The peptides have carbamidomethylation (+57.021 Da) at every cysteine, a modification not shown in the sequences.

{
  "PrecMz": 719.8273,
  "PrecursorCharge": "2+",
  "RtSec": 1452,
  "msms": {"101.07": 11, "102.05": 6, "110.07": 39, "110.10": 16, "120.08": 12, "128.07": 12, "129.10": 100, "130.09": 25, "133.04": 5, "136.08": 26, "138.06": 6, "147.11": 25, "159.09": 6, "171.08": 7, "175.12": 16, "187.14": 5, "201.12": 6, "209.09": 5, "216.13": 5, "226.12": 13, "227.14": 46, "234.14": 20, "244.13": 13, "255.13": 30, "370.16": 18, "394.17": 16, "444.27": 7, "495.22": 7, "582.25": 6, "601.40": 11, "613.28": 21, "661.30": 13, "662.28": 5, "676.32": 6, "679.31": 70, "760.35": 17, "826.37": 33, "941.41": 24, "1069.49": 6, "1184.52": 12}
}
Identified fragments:
102.05,immonium E
120.08,immonium F
129.10,y1-H2O
130.09,y1-NH3
133.04,immonium C(cam)
147.11,y1
216.13,y2-H2O
227.14,a2
234.14,y2
244.13,int(DK)
255.13,b2
370.16,b3
394.17,y3
495.22,y4
582.25,y5
613.28,b5
661.30,y6-H2O
662.28,y6-NH3
679.31,y6
760.35,b6
826.37,y7
941.41,y8
1069.49,y9
1184.52,y10
Top hit: [Delta:H(2)C(2)]-VEDKDFPSTCSK
ID confidence: highly likely, 90%
Next best: none close
Modified residues: an acetaldehyde adduct on the N-terminus
Monoisotopic mass: 1437.6446 Da
Error: -3.2 ppm
Explained intensity: 74%
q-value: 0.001
Protein: Basic helix-loop-helix ARNT-like protein 1 (BMAL1, O00327)
Species: Homo sapiens
Precursor neutral mass: 1437.640 Da
Residues whose order the peaks leave open: V1-E2

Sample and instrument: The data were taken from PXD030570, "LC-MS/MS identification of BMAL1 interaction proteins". Sample organism: Homo sapiens. The study examines how the circadian clock protein BMAL1 protects primate mesenchymal progenitor cells from aging by stabilizing heterochromatin and silencing LINE1. This dataset identifies BMAL1-interacting proteins by pull-down with BMAL1 as bait compared with a luciferase (Luc) control, followed by LC-MS/MS. Digest: trypsin. Acquisition details: instrument Q Exactive, fragmentation HCD.